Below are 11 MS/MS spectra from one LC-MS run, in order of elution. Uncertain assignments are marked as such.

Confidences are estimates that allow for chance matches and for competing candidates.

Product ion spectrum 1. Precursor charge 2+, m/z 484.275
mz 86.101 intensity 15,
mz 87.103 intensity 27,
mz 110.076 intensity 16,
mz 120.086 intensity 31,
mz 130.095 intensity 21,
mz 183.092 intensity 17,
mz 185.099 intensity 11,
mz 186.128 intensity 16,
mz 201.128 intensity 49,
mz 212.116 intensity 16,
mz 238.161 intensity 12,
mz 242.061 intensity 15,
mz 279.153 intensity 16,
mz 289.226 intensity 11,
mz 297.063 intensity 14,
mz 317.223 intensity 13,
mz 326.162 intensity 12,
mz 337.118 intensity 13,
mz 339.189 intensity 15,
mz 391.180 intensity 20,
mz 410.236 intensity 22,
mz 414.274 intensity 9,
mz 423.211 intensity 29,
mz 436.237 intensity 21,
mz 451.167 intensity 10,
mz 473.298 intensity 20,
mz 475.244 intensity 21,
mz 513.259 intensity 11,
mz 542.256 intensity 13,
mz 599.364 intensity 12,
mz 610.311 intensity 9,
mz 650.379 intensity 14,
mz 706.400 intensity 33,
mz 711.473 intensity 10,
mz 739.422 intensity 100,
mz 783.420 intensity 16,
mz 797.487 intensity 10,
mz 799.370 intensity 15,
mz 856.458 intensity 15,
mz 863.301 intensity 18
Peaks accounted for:
m/z 201.128: a2
m/z 317.223: y3
m/z 326.162: b3
m/z 414.274: y4
m/z 475.244: precursor-H2O^2+
m/z 739.422: y7
Leading candidate: IDPNNPLGK, 0.70

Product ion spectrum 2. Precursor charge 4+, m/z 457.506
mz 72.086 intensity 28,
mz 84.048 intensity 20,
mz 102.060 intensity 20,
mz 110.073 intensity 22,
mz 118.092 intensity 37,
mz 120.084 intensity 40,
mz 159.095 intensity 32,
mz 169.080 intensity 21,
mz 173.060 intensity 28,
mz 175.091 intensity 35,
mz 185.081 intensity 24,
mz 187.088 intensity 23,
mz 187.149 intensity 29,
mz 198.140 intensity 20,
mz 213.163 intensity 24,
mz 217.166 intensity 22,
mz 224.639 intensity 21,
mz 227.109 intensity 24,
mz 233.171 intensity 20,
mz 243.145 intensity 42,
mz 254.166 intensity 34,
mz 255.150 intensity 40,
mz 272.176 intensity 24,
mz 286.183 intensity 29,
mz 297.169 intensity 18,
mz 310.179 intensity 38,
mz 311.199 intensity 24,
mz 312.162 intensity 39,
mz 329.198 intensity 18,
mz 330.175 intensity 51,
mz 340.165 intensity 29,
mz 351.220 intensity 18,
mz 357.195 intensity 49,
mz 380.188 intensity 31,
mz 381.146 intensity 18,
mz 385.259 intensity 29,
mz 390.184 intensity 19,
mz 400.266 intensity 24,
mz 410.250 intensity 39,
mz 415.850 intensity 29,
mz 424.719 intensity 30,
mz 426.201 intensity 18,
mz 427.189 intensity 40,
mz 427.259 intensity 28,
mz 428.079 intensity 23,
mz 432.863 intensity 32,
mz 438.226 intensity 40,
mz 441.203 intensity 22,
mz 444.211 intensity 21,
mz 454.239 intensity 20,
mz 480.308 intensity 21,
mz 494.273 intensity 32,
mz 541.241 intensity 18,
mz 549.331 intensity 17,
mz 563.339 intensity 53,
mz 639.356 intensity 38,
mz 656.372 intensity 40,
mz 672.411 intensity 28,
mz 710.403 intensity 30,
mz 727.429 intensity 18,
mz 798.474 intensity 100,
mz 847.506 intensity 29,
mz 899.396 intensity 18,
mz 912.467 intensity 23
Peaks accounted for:
m/z 84.048: Imm-E-H2O
m/z 120.084: Imm-F
m/z 159.095: Imm-W
m/z 243.145: b3
m/z 312.162: y3-NH3
m/z 329.198: y3
m/z 340.165: b4-NH3
m/z 357.195: b4
m/z 427.259: int. IAEI
m/z 454.239: b5
m/z 549.331: y9^2+
m/z 710.403: y6-NH3
m/z 727.429: y6
m/z 798.474: y7
m/z 899.396: b8-NH3
Leading candidate: GKGNPEFWIAEIRPGR, 0.85
Chemical formula: C83H127N25O22
Monoisotopic mass: 1825.9588 Da
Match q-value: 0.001
Stretches of unproven order: G1-G3, E6-F7, W8-I9, E11-R13, P14-R16

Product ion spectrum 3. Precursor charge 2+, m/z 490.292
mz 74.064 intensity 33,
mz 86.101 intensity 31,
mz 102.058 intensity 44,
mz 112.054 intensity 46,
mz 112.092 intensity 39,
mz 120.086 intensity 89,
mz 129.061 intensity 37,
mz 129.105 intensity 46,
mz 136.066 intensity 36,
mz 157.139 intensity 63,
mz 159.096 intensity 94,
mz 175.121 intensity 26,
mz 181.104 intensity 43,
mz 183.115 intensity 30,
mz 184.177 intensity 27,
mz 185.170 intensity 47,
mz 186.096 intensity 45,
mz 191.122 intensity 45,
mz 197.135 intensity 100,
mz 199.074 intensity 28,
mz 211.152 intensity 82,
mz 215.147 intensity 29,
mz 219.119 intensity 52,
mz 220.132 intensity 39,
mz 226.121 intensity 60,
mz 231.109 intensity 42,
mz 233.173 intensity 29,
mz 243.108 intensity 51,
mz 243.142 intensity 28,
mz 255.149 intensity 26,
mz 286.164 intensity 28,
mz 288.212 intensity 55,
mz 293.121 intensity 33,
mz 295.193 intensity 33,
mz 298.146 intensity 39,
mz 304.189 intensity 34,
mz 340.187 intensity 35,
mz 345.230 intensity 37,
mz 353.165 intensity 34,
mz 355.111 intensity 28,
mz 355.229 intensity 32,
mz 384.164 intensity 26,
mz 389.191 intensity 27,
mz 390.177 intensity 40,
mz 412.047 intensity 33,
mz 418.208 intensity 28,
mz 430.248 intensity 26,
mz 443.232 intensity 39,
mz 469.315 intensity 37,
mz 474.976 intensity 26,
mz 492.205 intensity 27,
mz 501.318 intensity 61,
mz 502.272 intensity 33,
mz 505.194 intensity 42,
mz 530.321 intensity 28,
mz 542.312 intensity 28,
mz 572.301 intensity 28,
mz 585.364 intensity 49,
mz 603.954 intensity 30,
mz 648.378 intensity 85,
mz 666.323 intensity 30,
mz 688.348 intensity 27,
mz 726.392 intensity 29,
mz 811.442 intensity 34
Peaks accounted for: -
Leading candidate: no peptide assigned

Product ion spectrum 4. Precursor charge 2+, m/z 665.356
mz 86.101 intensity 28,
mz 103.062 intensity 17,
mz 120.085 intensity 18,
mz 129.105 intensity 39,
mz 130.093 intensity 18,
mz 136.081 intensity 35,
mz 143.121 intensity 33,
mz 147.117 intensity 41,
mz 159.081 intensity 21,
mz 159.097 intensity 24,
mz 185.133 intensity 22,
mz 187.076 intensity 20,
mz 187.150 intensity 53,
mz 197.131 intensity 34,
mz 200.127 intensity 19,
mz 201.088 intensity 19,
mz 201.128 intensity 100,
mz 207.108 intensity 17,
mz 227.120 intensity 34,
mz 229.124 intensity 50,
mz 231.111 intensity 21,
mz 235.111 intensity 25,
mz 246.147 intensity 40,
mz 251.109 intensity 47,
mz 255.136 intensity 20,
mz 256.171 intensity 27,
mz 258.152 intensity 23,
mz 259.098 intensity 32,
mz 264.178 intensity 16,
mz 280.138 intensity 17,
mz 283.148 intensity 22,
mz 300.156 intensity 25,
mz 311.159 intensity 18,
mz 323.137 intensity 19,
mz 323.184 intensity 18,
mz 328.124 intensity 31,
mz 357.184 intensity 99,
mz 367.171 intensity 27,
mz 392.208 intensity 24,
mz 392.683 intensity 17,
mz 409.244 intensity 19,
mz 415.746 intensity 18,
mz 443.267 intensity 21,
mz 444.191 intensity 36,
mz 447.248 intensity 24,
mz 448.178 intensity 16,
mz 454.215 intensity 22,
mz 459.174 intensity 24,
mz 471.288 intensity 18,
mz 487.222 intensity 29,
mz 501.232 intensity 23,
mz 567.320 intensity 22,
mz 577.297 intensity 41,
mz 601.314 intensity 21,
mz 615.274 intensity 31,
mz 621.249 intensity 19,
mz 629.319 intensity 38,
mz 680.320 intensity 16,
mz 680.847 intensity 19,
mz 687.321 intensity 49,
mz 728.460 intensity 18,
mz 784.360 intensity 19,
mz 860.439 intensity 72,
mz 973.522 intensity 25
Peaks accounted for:
m/z 129.105: y1-H2O
m/z 130.093: y1-NH3
m/z 147.117: y1
m/z 201.128: a2
m/z 229.124: b2
m/z 328.124: int. PDD
m/z 357.184: b3
m/z 567.320: b5
m/z 615.274: int. PDDSSL
m/z 860.439: y8
m/z 973.522: y9
Leading candidate: DLQLPDDSSLVK, 0.85
Chemical formula: C57H96N14O22
Monoisotopic mass: 1328.6824 Da
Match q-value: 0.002
Stretches of unproven order: D1-L2, D6-V11

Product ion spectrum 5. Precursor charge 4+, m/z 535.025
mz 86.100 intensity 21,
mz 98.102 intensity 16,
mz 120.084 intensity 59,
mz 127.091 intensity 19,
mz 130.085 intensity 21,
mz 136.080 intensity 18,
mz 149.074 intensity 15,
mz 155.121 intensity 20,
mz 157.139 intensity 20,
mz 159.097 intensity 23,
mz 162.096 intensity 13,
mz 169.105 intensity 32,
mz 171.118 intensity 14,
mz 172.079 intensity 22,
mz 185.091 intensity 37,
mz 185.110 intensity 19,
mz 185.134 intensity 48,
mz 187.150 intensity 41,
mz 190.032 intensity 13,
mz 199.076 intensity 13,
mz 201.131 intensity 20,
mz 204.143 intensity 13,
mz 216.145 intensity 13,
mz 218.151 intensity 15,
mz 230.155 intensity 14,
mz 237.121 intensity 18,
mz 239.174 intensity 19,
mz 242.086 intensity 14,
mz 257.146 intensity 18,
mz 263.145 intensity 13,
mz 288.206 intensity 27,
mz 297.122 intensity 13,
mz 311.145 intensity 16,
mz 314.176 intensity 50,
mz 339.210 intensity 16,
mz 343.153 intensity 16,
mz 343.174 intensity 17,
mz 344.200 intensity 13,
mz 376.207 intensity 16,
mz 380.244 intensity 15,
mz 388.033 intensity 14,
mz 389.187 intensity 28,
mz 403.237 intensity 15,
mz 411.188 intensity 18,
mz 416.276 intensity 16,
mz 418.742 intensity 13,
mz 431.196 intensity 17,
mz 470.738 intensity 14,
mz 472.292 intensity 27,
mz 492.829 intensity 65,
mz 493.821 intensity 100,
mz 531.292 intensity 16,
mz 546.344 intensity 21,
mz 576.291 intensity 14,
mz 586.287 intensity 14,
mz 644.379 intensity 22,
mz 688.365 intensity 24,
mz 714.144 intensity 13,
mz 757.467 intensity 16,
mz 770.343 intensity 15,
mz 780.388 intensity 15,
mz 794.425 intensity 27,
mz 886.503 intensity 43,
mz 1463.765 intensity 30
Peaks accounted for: -
Leading candidate: no peptide assigned
Some peaks fit a peptide that may have been co-isolated: ALELIQDLR [z=2] - y2 288.206, b3 314.176, y4 531.292, y5 644.379, y6 757.467, y7 886.503

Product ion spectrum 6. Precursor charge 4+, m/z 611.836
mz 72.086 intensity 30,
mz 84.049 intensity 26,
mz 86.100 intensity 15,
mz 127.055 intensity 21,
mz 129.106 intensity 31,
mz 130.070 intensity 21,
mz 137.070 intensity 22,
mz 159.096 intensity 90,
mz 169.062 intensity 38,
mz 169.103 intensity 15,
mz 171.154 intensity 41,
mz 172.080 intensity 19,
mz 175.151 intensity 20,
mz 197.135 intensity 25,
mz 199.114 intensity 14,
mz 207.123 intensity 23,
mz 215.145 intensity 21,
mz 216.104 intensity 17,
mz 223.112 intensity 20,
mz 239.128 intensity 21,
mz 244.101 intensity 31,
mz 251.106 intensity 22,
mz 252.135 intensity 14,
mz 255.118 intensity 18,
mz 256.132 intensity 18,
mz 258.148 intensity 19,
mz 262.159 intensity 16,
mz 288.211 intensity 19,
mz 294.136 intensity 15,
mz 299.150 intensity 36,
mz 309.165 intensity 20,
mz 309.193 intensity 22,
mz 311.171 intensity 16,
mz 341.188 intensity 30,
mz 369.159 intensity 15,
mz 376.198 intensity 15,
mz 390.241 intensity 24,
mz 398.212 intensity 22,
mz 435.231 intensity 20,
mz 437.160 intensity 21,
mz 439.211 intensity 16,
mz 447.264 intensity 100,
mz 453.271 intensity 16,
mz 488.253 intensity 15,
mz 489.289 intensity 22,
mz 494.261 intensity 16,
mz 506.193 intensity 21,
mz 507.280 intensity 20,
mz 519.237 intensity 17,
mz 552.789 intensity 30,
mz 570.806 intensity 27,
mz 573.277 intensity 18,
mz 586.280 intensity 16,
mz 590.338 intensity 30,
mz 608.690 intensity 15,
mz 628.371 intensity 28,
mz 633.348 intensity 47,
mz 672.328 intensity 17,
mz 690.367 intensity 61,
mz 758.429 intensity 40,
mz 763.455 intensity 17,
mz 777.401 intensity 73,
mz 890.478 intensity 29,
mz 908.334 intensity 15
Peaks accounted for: -
Leading candidate: unassigned

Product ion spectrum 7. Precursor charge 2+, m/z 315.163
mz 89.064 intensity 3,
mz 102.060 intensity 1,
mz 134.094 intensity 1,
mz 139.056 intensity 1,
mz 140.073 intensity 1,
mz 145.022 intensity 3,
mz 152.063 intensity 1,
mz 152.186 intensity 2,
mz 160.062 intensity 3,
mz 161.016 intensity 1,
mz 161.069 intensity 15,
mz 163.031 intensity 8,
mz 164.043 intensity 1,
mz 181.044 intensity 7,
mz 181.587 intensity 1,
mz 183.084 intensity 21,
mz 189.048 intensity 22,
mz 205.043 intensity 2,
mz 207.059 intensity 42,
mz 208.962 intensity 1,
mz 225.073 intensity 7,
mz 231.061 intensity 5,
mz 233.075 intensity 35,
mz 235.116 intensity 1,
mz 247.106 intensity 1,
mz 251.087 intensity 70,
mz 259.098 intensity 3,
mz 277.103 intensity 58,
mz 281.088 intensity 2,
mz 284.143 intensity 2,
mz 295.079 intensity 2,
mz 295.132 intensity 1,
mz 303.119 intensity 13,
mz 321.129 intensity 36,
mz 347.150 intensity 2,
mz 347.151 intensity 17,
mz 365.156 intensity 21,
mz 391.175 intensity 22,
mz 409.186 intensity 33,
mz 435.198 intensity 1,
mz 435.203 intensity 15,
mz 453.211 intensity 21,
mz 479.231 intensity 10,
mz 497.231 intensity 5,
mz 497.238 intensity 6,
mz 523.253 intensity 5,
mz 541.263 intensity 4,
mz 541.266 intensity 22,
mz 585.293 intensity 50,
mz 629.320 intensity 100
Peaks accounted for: -
Leading candidate: not identified

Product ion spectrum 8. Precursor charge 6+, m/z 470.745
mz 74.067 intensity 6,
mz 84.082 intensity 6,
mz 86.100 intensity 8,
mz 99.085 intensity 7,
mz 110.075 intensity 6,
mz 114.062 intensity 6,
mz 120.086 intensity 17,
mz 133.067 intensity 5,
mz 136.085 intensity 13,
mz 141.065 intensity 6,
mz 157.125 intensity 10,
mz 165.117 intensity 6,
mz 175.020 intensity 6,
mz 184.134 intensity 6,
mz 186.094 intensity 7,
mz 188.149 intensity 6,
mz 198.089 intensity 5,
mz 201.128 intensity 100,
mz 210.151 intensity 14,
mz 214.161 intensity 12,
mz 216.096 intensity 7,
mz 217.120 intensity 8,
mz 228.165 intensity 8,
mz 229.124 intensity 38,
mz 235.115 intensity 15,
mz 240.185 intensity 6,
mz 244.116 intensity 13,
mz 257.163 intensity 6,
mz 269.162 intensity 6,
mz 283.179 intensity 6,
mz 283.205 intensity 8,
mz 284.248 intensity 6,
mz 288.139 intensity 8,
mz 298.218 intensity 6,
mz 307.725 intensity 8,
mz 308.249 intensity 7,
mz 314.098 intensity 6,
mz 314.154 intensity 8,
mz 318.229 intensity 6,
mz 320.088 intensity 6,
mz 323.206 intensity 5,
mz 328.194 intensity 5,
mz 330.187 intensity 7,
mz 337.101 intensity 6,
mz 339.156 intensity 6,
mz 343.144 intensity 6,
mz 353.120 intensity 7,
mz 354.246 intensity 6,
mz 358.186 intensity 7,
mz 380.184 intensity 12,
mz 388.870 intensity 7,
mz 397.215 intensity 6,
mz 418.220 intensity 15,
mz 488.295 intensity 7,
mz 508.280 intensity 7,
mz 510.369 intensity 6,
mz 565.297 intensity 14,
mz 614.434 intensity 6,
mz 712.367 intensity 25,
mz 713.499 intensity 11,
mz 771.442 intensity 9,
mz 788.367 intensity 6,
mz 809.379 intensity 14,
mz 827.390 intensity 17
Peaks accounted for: -
Leading candidate: not identified

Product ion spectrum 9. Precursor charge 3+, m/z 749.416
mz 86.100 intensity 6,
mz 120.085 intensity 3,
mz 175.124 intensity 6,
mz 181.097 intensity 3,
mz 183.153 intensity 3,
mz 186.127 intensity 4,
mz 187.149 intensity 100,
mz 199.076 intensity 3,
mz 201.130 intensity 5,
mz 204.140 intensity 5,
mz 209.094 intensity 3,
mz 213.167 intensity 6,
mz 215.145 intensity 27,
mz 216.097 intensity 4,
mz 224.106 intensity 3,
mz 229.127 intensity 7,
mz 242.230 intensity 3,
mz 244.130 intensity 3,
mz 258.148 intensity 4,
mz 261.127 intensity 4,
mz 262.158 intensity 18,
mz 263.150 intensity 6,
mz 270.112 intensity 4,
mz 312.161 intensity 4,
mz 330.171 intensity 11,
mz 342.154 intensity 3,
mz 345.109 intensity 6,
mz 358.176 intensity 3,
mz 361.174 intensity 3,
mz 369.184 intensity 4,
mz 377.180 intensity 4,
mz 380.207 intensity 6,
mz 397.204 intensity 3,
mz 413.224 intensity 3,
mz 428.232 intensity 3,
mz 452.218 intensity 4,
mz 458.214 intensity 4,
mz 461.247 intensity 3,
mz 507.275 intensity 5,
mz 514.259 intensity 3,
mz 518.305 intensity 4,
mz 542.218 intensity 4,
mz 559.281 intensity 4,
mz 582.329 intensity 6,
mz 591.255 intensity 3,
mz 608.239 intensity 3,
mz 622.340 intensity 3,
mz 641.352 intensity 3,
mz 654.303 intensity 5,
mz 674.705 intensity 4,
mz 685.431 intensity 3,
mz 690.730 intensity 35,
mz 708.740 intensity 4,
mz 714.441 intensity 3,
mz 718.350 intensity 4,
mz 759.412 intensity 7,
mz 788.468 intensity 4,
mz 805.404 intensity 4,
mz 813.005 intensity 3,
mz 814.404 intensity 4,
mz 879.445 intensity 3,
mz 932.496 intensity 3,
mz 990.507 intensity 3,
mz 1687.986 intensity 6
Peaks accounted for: -
Leading candidate: unknown

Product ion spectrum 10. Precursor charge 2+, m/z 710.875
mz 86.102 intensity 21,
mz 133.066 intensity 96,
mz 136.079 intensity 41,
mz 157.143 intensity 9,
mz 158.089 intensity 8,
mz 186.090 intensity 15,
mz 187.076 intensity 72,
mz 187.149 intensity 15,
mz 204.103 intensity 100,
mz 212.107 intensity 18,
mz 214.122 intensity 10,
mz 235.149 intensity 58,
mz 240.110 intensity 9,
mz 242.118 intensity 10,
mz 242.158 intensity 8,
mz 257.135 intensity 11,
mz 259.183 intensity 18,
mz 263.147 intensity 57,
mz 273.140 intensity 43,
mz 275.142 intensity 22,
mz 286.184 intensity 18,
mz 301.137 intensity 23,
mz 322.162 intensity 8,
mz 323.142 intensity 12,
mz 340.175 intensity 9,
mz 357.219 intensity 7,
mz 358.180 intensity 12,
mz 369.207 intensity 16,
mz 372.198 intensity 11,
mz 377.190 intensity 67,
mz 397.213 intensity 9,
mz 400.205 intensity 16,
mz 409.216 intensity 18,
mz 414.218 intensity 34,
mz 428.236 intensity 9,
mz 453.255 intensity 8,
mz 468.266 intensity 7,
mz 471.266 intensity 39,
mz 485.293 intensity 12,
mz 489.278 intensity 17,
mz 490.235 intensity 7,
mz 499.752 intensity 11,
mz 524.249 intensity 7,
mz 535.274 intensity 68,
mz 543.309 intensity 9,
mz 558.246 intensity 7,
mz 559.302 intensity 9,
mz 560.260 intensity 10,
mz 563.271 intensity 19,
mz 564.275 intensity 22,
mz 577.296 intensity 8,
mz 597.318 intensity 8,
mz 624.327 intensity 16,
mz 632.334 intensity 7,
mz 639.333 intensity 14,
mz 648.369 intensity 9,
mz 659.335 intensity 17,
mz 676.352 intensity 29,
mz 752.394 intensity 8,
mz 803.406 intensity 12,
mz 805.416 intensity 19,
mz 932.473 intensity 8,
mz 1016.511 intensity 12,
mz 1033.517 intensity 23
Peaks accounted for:
m/z 242.158: b3
m/z 286.184: y3-NH3
m/z 400.205: y4-H2O
m/z 499.752: y9-H2O^2+
m/z 803.406: b7
m/z 1016.511: y9
Leading candidate: AAVYNHFISDGVK, 0.65

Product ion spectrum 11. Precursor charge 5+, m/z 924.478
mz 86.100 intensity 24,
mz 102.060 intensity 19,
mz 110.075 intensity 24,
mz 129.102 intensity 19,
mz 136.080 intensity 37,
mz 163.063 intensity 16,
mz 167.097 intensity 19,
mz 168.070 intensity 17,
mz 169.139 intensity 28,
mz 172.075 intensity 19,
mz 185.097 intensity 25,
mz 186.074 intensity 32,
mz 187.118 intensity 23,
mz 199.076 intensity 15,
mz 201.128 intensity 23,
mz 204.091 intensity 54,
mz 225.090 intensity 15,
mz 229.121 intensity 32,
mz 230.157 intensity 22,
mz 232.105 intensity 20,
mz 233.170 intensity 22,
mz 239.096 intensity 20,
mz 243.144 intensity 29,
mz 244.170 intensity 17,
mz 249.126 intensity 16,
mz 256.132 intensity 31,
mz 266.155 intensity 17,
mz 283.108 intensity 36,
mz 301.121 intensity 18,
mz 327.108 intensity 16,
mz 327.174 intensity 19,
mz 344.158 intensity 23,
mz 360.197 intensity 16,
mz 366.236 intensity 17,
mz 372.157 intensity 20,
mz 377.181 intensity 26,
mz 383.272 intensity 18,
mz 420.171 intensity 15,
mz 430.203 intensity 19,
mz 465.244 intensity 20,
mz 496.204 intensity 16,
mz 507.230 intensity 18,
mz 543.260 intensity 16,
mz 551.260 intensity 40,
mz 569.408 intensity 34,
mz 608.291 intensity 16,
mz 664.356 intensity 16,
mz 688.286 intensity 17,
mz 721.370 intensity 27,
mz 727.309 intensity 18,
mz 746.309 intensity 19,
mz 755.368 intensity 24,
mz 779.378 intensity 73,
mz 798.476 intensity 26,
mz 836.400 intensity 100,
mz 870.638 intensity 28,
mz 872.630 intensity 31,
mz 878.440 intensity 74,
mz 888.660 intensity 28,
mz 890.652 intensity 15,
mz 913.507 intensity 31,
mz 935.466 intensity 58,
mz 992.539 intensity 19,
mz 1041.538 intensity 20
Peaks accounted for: -
Leading candidate: unknown

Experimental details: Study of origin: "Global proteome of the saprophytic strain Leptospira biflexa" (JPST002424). Recorded for this sample: organism: Leptospira biflexa; strain: serovar Patoc strain Patoc 1 (Paris); fraction: gel section 9. The protease used was trypsin. Run on Q Exactive.